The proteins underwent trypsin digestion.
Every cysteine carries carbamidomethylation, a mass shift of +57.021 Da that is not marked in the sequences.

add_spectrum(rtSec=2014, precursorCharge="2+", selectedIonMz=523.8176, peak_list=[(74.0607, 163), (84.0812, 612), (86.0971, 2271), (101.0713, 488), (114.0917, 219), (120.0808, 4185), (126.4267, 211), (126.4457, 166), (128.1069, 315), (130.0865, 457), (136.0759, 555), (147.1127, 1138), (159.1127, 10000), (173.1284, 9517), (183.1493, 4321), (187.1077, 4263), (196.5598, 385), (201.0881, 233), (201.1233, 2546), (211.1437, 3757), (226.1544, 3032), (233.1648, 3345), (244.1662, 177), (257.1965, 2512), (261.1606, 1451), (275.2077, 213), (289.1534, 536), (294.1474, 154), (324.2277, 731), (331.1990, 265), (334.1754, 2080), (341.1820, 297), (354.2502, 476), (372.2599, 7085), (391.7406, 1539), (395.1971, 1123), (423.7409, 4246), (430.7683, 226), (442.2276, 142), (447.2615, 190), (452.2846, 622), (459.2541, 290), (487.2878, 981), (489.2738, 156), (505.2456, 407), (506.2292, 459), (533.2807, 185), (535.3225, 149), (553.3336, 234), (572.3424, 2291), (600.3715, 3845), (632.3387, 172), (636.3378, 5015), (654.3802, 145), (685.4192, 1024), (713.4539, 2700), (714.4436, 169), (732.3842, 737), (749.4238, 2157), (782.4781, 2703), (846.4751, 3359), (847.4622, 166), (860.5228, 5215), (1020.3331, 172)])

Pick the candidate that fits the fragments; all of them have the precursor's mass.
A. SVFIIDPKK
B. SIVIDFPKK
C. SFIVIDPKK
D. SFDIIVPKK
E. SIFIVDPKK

Best fit: A
b and y ion matches: 11 for A, 4 for B, 6 for C, 3 for D and 5 for E.

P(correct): 99%
Interpreted peaks: 147.1127 -> y1 | 275.2077 -> y2 | 372.2599 -> y3 | 487.2878 -> y4 | 600.3715 -> y5 | 713.4539 -> y6 | 860.5228 -> y7 | 430.7683 -> y7 2+ | 187.1077 -> b2 | 334.1754 -> b3 | 447.2615 -> b4 | 130.0865 -> y1-NH3 | 257.1965 -> y2-H2O | 354.2502 -> y3-H2O | 159.1127 -> a2 | 226.1544 -> int(PK) | 233.1648 -> int(FI-CO) | 261.1606 -> int(FI) | 341.1820 -> int(DPK) | 489.2738 -> int(FIID) | 84.0812 -> imm K-NH3 | 86.0971 -> imm L/I | 120.0808 -> imm F
Probably mixed in: TVPLIQTM[Oxidation]K [z=2] - 201.1233 -> b2 | 294.1474 -> y2 | 395.1971 -> y3 | 636.3378 -> y5 | 749.4238 -> y6 | 846.4751 -> y7